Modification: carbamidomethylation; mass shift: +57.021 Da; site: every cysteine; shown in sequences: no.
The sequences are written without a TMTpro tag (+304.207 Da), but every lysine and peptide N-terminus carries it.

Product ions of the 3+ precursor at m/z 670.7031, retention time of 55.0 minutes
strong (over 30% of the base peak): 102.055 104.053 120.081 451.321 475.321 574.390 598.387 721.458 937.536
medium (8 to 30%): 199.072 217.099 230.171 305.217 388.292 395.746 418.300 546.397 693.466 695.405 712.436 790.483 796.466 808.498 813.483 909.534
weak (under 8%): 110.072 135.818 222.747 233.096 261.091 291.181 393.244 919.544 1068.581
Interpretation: LGVFSEMETNFK
Estimated confidence: 99%
Chemical formula: C79[13C]14H146N16[15N]4O26S | Theoretical neutral mass: 2009.0789 Da | Mass error: +4.3 ppm | Matched intensity: 88% | Backbone bonds with an ion: 11 of 11 | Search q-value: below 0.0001 | Protein's organism: Mus musculus
Fragment matches: 102.055 [immonium E]; 104.053 [immonium M]; 120.081 [immonium F]; 233.096 [EM-CO internal]; 261.091 [EM internal]; 291.181 [y2-NH3++]; 305.217 [tag ion]; 418.300 [b1]; 451.321 [y1]; 475.321 [b2]; 546.397 [a3]; 574.390 [b3]; 598.387 [y2]; 693.466 [a4]; 695.405 [y3-NH3]; 712.436 [y3]; 721.458 [b4]; 790.483 [b5-H2O]; 808.498 [b5]; 813.483 [y4]; 909.534 [a6]; 937.536 [b6]; 1068.581 [b7]

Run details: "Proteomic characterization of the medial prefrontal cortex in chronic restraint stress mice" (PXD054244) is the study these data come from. This one is from Mus musculus. Sample conditions: material: medial prefrontal cortex. Digestion enzyme: trypsin. The measurements were made on Orbitrap Fusion Lumos.